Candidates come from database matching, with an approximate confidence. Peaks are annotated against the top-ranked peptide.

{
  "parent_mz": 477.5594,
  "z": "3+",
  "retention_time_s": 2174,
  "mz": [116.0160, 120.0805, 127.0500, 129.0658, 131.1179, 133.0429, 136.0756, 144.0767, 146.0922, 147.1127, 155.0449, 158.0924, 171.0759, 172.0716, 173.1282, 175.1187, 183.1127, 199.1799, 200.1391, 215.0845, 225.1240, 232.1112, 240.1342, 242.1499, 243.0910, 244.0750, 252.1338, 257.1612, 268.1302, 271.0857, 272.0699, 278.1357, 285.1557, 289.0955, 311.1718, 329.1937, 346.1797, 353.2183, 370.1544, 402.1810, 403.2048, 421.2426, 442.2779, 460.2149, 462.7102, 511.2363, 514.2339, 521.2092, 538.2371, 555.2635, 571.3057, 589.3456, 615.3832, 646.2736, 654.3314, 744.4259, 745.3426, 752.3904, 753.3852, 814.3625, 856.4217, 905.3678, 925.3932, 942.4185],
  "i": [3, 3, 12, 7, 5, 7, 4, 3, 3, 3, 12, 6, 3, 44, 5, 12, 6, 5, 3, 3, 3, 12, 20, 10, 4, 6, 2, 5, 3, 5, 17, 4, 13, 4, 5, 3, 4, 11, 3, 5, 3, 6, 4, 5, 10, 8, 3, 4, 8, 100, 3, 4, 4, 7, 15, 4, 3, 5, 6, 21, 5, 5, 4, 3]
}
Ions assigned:
| m/z | ion |
|---|---|
| 175.1187 | y1+ +R |
| 346.1797 | y3+ +NG |
| 403.2048 | y4+ +G |
| 646.2736 | y6+ +C[+57.0215]T[-18.0106] |
| 745.3426 | y7+ +V |
| 905.3678 | y8+ +C[+57.0215] |
| 172.0716 | b2+ +GN |
| 285.1557 | b3+ +L |
| 158.0924 | y1-NH3+ |
| 155.0449 | b2-NH3+ |
| 268.1302 | b3-NH3+ |
| 144.0767 | a2+ |
| 257.1612 | a3+ |
| 402.1810 | internal LQC[+57.0215] |
| 133.0429 | immonium C(cam) |
Plausible peptides: {"GNLLQC[+57.0215]VC[+57.0215]T[-18.0106]GNGR": "probable, 90%"}
Bonds covered: 8 of 12; Protein match: Fibronectin (Fn1, P11276); Protein positions: 254-266

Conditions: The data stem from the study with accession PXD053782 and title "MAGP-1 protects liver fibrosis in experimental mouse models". Organism(s): Mus musculus. The study asks how loss of the microfibril protein MFAP-2 affects the extracellular matrix in fibrotic mouse liver. Livers from Mfap2 knockout mice and wild-type littermates, both given carbon tetrachloride (CCl4) for 8 weeks, were decellularized, and the insoluble matrisome of the scaffolds was compared by label-free proteomics. Sample details: material: liver extracellular matrix scaffold; genotype: wild type (Mfap2+/+ littermate); treatment: carbon tetrachloride (CCl4) injection; time: 8 weeks of CCl4; extract: decellularized insoluble matrix, in-solution digest. Enzyme: trypsin. MS/MS on LTQ Orbitrap Elite, fragmentation by HCD.